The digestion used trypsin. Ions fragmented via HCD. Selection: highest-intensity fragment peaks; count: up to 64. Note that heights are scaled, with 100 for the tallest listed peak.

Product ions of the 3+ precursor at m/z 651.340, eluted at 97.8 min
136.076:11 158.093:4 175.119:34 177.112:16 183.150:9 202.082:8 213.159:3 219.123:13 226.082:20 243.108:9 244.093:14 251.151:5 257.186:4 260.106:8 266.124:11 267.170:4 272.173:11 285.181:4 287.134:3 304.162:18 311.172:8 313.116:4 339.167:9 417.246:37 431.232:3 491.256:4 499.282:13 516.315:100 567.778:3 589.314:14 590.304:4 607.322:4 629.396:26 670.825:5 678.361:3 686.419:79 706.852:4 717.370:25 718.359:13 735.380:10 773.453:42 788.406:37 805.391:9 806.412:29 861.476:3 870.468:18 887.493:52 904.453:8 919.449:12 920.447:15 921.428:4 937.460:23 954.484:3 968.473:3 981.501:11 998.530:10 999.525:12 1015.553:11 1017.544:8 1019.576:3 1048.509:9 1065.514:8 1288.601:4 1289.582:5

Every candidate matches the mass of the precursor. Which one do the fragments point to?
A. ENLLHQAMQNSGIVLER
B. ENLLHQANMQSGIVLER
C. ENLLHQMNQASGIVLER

A (ENLLHQAMQNSGIVLER). Number of matched b and y ions: 15 for A, 12 for B and 10 for C.

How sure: 99%
Peaks accounted for: y1 at 175.119, y2 at 304.162, y3 at 417.246, y4 at 516.315, y5 at 629.396, y6 at 686.419, y7 at 773.453, y8 at 887.493, y9 at 1015.553, b2 at 244.093, b5 at 607.322, b6 at 735.380, b7 at 806.412, b8 at 937.460, b9 at 1065.514, y1-NH3 at 158.093, y2-NH3 at 287.134, y8-NH3 at 870.468, y9-NH3 at 998.530, b2-H2O at 226.082, b3-H2O at 339.167, b5-H2O at 589.314, b6-H2O at 717.370, b6-NH3 at 718.359, b7-H2O at 788.406, b8-H2O at 919.449, int NS at 202.082, int IV at 213.159, int QN at 243.108, int LH at 251.151, int MQ at 260.106, int HQ at 266.124, y9-NH3 isotope at 999.525